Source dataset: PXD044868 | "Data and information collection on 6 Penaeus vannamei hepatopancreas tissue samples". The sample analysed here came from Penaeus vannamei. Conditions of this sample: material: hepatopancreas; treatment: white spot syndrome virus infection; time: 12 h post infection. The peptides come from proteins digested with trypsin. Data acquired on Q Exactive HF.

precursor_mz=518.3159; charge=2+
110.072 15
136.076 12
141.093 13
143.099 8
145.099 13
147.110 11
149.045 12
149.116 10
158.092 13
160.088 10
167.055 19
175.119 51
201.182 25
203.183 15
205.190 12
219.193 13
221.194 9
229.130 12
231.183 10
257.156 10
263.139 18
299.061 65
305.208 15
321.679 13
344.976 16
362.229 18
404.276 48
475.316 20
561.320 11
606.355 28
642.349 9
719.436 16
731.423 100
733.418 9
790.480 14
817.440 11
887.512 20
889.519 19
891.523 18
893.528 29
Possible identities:
  (itraq8)-GLMLAAR	confident, 99%
Modifications: an iTRAQ 8-plex tag on the N-terminus; Chemical formula: C38[13C]7H82N13[15N]O11S; Mass error: -3.9 ppm; Matched intensity: 23%; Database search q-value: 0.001; Precursor neutral mass: 1034.617 Da; Peptide ends: one end was not made by the enzyme
Annotation:
- y1, 175.119
- y5, 561.320
- b1, 362.229
- b2, 475.316
- b3, 606.355
- b4, 719.436
- b5, 790.480
- y1-NH3, 158.092
- y2-NH3, 229.130